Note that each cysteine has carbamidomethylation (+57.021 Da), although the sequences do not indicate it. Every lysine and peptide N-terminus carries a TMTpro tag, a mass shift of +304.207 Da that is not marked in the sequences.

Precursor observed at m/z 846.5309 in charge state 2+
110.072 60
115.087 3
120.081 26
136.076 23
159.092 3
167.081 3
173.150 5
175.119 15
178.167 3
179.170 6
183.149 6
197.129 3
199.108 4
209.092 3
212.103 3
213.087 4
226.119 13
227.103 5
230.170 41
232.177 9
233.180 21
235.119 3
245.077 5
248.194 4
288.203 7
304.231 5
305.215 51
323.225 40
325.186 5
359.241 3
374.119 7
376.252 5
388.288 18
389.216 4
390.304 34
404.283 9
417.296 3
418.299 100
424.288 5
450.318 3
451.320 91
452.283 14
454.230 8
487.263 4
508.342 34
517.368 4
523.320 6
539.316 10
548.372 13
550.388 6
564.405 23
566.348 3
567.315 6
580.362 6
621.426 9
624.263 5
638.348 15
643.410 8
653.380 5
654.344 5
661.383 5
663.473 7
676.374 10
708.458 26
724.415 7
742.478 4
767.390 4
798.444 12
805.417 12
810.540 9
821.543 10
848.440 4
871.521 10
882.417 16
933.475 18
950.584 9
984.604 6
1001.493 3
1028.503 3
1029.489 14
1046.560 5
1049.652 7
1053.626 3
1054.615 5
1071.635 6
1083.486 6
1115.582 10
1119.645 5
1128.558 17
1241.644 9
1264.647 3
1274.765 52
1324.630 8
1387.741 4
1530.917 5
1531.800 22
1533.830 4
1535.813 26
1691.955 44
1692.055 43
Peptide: LPQVEISIGK (firm)
PTMs: only the fixed ones; Formula: C65[13C]14H136N14[15N]4O21; Theoretical neutral mass: 1691.0479 Da; Error: -0.4 ppm; Bonds covered: 8 of 9; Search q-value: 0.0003; Source protein: Periaxin (PRX, A0A9F2R1V2); Location: 485-494; Species: Python bivittatus; Observed mass: 1691.047 Da; Residues the ladder does not order: P2-Q3
Peak labels:
451.320	y1
508.342	y2
621.426	y3
708.458	y4
821.543	y5
950.584	y6
1049.652	y7
1274.765	y9
418.299	b1
643.410	b3
742.478	b4
871.521	b5
984.604	b6
1071.635	b7
1053.626	b7-H2O
1054.615	b7-NH3
390.304	a1
1692.055	precursor
325.186	internal PQV
454.230	internal PQVE
567.315	internal PQVEI
654.344	internal PQVEIS
305.215	cleaved tag

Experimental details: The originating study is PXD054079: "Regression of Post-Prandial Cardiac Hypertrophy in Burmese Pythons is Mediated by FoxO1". The sample was taken from Python bivittatus. Cleavage enzyme: trypsin. Data were collected on Q Exactive HF-X. Multiply charged fragments may be listed at their singly charged m/z, since the data were charge-deconvoluted.